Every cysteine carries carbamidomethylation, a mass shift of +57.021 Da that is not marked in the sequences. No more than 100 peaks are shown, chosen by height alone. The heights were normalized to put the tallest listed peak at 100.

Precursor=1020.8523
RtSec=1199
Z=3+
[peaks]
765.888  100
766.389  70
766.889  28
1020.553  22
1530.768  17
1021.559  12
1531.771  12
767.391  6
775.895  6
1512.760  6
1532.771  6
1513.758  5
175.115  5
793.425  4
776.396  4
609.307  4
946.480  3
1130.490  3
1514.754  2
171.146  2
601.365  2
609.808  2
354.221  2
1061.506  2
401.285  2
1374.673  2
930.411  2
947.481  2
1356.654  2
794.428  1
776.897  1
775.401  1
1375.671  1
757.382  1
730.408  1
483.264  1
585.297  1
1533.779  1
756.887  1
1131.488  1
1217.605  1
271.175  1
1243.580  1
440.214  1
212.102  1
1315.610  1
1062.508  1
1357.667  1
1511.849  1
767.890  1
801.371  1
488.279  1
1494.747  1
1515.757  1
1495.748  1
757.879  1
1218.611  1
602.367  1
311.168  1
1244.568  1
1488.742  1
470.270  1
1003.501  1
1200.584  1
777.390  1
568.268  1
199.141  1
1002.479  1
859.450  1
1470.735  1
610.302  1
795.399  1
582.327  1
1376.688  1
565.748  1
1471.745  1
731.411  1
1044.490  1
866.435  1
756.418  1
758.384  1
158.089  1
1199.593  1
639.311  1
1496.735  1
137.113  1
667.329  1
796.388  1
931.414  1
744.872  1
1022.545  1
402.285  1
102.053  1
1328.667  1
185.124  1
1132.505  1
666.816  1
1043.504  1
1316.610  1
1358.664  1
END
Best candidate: CHINVYPHKQRPLEKPDGLDVSDQSK
Probability: 25%
Measured neutral mass: 3059.535 Da
Fragment ions:
mz,ion
639.311,b10++
1530.768,b12+
765.888,b12++
1199.593,b20++
1512.760,b12-H2O+
756.887,b12-H2O++
757.382,b12-NH3++
757.879,b12-NH3++ isotope
758.384,b12-NH3++ 2nd isotope
766.389,b12++ isotope
766.889,b12++ 2nd isotope
767.391,b12++ 3rd isotope
1513.758,b12-H2O+ isotope
1514.754,b12-H2O+ 2nd isotope
1515.757,b12-H2O+ 3rd isotope
1531.771,b12+ isotope
1532.771,b12+ 2nd isotope
1533.779,b12+ 3rd isotope

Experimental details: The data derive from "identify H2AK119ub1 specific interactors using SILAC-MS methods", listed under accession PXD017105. The sample material stems from Homo sapiens. Sample conditions: strain: HEK293T; material: nuclear extract pull-down; extract: mononucleosome pull-down, in-gel digest; bait: H2AK119ub1 mononucleosome and unmodified H2A mononucleosome mixed. Peptides were produced with trypsin as the protease. The spectra come from Q Exactive, and fragmentation was by HCD.